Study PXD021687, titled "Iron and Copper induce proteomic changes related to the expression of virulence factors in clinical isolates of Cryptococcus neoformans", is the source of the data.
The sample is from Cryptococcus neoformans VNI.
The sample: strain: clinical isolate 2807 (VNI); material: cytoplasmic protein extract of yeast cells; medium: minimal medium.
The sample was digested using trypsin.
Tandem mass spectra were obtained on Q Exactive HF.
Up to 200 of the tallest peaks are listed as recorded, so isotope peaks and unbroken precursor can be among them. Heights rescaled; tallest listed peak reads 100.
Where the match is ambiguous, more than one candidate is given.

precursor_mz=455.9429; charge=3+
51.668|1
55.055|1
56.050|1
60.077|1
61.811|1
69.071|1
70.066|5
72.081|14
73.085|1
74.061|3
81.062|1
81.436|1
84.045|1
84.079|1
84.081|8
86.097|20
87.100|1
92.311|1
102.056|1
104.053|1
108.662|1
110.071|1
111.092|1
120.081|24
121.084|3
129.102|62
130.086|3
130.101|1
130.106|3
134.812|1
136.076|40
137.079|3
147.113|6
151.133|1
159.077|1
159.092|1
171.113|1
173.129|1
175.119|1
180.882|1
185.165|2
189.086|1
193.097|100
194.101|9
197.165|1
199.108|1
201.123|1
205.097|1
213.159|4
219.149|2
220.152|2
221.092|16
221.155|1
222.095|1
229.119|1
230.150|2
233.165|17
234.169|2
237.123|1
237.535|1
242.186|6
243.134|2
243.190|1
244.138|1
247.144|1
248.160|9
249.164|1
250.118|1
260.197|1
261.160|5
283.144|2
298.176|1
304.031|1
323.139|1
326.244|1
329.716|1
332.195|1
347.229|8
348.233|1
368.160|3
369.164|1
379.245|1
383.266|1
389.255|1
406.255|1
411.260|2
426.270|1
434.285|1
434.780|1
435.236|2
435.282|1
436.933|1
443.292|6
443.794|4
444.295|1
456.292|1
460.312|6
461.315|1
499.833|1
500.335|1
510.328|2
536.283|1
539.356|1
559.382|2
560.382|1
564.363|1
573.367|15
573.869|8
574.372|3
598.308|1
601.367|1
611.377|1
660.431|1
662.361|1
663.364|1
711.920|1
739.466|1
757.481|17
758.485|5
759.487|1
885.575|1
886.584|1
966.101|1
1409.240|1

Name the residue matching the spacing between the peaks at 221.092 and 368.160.
Measured gap 147.068 versus residue mass 147.068: a match to phenylalanine (F).

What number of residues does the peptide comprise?
The peptide has 12 residues.

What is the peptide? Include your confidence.
GYFIKPTVIVTK (99%)

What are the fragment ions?
70.066 = immonium P, 72.081 = immonium V, 73.085 = immonium V M+1, 74.061 = y1++, 84.081 = immonium K-NH3, 86.097 = immonium L/I, 87.100 = immonium L/I M+1, 120.081 = immonium F, 121.084 = immonium F M+1, 129.102 = y1-H2O+, 130.086 = y1-NH3+, 130.106 = y1-H2O+ M+1, 136.076 = immonium Y, 137.079 = immonium Y M+1, 147.113 = y1+, 171.113 = int(PT-CO), 173.129 = int(TV-CO), 185.165 = int(VI-CO), 193.097 = a2+, 194.101 = a2+ M+1, 199.108 = int(PT), 201.123 = int(TV), 213.159 = int(VI), 221.092 = b2+, 222.095 = b2+ M+1, 230.150 = y2-H2O+, 233.165 = int(FI-CO), 234.169 = int(FI-CO) M+1, 242.186 = int(IK), 243.190 = int(IK) M+1, 248.160 = y2+, 249.164 = y2+ M+1, 261.160 = int(FI), 298.176 = int(PTV), 347.229 = y3+, 348.233 = y3+ M+1, 368.160 = b3+, 369.164 = b3+ M+1, 379.245 = y7++, 389.255 = int(FIK), 411.260 = int(PTVI), 426.270 = int(KPTV), 434.285 = y8-H2O++, 434.780 = y8-NH3++, 435.282 = y8-NH3++ M+1, 436.933 = y11+++, 443.292 = y8++, 443.794 = y8++ M+1, 444.295 = y8++ M+2, 460.312 = y4+, 461.315 = y4+ M+1, 499.833 = y9++, 500.335 = y9++ M+1, 510.328 = int(PTVIV), 559.382 = y5+, 560.382 = y5+ M+1, 564.363 = y10-H2O++, 573.367 = y10++, 573.869 = y10++ M+1, 574.372 = y10++ M+2, 611.377 = int(PTVIVT), 660.431 = y6+, 739.466 = y7-H2O+, 757.481 = y7+, 758.485 = y7+ M+1, 759.487 = y7+ M+2, 885.575 = y8+, 886.584 = y8+ M+1